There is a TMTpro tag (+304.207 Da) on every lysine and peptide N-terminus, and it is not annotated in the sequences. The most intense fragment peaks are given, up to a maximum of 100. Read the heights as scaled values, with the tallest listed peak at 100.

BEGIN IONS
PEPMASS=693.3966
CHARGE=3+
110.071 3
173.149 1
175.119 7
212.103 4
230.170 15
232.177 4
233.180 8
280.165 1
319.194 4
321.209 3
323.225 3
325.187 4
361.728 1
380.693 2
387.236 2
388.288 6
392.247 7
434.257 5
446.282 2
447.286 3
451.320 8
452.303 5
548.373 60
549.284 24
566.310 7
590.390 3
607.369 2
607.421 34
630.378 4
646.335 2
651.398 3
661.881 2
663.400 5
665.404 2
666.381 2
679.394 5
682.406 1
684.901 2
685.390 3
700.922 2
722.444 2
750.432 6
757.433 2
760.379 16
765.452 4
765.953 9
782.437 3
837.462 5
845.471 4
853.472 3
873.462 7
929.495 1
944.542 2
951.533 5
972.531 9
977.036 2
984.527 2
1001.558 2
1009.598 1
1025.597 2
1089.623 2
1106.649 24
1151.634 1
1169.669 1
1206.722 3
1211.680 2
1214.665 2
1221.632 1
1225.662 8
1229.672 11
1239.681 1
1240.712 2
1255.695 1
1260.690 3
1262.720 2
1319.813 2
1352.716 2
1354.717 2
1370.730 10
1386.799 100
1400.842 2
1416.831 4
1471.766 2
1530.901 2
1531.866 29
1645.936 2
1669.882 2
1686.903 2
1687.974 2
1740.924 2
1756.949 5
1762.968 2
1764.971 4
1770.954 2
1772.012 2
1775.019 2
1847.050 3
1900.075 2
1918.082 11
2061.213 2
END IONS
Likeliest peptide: EDPNLVPSISN(+0.98)KR
Conf.: 99%
Alternative assignments: n/a
Monoisotopic mass: 2077.1665 Da; Cleavages seen: 10 of 12; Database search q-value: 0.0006; Residues the ladder does not order: S8-S10
Fragment ions: y1 at 175.119; int PNL at 325.187; y3(2+) at 361.728; b1 at 434.257; b2 at 549.284; y2-NH3 at 590.390; y2 at 607.421; b3 at 646.335; y3 at 722.444; b4 at 760.379; y11(2+) at 765.452; a5 at 845.471; b5 at 873.462; a6 at 944.542; b6 at 972.531; y6 at 1009.598; y7-NH3 at 1089.623; y7 at 1106.649; b11 at 1471.766

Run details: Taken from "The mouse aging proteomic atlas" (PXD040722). The specimen is from Mus musculus. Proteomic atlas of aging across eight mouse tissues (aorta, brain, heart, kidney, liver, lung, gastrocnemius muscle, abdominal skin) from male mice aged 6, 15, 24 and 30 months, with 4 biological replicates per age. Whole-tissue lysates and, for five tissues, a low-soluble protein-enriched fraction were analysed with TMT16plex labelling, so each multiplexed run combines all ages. Sample details: strain: C57BL/6J; genotype: wild type; mixed in run: ages 6, 15, 24 and 30 months. The protease used was trypsin. The mass spectrometer was Orbitrap Fusion Lumos.